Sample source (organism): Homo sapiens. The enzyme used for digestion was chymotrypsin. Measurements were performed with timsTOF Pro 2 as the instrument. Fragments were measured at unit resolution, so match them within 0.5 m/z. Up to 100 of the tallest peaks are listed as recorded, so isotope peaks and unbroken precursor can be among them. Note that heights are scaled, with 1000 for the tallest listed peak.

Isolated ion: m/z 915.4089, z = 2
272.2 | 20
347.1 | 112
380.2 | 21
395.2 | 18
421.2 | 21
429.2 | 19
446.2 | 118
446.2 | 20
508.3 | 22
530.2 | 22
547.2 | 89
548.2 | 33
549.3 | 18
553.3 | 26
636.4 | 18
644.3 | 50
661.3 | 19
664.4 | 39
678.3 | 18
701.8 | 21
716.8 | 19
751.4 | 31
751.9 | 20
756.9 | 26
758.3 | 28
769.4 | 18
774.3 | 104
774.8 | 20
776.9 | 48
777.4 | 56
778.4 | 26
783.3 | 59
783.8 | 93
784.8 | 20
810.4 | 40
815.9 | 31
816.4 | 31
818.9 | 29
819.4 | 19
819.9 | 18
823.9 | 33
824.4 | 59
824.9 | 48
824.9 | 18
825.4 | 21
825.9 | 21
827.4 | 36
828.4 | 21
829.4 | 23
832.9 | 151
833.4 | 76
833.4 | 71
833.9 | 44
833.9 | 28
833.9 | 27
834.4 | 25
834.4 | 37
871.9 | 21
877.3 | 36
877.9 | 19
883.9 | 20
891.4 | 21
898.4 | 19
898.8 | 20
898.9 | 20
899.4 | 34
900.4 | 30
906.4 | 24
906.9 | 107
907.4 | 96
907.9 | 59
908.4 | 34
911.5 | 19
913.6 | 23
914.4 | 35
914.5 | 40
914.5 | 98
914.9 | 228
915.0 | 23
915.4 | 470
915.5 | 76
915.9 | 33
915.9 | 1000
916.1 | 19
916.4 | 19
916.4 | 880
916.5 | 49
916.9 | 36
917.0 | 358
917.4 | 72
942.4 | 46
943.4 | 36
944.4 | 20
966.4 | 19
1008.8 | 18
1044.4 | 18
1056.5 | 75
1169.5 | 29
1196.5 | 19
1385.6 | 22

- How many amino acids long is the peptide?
  15 residues in total.

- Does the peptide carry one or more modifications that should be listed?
  No modification to report.

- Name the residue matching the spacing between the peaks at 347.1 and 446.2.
  A difference of 99.1 is observed; it matches valine (V), residue mass 99.1.

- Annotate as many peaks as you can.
  508.3 (y4); 664.4 (y5 +R); 827.4 (y6 +Y); 942.4 (y7 +D); 1056.5 (y8 +N); 1169.5 (y9 +L); 347.1 (b3 +NCE); 446.2 (b4 +V); 547.2 (b5 +T); 661.3 (b6 +N); 774.3 (b7 +L); 783.3 (b13^2); 832.9 (b14^2 +V); 810.4 (y6-17); 429.2 (b4-17); 530.2 (b5-17); 644.3 (b6-17); 906.4 (precursor-18^2); 548.2 (b5 M+1); 828.4 (y6 M+1)

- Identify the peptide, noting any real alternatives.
  NCEVTNLNDYRENVF
Estimated probability: 99%
Other contenders: -

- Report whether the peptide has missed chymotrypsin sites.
  The sequence shows 2: after L7 and Y10.

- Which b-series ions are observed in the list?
  b3, b4, b5, b6, b7, b13 and b14.

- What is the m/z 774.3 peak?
  m/z 774.3 = b7; the first 7 residues (NCEVTNL), charge 1+.

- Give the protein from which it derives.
  Acidic leucine-rich nuclear phosphoprotein 32 family member A (ANP32A, P39687), residues 122 to 136.